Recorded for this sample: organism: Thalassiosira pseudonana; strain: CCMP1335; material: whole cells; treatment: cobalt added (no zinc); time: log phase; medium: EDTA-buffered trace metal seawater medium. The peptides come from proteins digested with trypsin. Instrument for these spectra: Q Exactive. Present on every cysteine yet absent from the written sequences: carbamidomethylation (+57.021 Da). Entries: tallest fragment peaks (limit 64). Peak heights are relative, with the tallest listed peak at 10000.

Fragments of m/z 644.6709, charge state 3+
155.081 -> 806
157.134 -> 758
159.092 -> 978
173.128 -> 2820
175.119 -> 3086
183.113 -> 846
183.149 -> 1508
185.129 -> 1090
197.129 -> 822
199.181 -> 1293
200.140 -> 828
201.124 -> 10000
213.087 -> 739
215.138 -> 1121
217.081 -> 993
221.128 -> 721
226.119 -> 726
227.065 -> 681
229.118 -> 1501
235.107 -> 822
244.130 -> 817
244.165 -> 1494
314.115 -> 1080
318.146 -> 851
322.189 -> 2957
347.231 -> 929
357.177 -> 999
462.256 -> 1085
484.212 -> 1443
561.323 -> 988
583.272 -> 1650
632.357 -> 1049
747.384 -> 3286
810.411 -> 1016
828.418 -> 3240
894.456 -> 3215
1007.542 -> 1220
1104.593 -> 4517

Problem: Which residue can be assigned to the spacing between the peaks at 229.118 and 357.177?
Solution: Gap: 128.059 | Match: glutamine (Q) | Residue mass: 128.059

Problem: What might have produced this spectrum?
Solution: DLQEDKVPLFDAVDTVK [0.99]

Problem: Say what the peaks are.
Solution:
201.124: a2
1104.593: y10
747.384: y7
828.418: b7
894.456: y8
229.118: b2
1007.542: y9
462.256: y4
632.357: y6
357.177: b3
217.081: int. DT
561.323: y5
347.231: y3
197.129: int. VP
244.130: int. DK

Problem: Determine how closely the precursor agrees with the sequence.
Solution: Using the theoretical m/z of 644.6702, one obtains an error of +1.1 ppm.

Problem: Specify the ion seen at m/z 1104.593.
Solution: The identity of the m/z 1104.593 peak is y10: the last 10 residues (PLFDAVDTVK), charge 1+.